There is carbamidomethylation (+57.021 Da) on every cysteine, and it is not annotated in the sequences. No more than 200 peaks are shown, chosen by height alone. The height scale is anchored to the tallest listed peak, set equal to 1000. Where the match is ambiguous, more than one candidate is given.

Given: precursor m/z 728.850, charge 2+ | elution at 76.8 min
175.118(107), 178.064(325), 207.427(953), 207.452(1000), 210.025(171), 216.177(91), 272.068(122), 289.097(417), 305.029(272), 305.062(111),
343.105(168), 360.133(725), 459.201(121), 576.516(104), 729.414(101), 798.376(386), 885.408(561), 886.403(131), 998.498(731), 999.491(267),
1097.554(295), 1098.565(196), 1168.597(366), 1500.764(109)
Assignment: CQAVLSPSEYFR (0.99)
Modifications: only the fixed ones | Share of listed intensity explained: 54% | Cleavages seen: 6 of 11 | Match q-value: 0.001 | Measured neutral mass: 1455.685 Da | Termini: one end was not made by the enzyme | Residues the ladder does not order: C1-Q2, P7-F11
Annotated peaks:
y1	175.12
b2-NH3	272.07
b2	289.10
b3-NH3	343.11
b3	360.13
b4	459.20
y6	798.38
y7	885.41
y8	998.50
y9	1097.55
y9+i	1098.57
y10	1168.60

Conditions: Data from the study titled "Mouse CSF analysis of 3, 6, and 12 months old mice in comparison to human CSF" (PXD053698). Species in the dataset: Homo sapiens and Mus musculus. The study develops an improved cisterna magna sampling method that yields larger volumes of blood-free cerebrospinal fluid from individual mice. Mouse CSF from wild-type mice at 3, 6 and 12 months, including repeated sampling of the same mice, was profiled by label-free proteomics and compared with human CSF from subjects without neurological disease. Experimental condition: clinical group: no history of neurological disease; material: cerebrospinal fluid. The peptides result from digestion with trypsin. Run on Q Exactive, fragmented with HCD.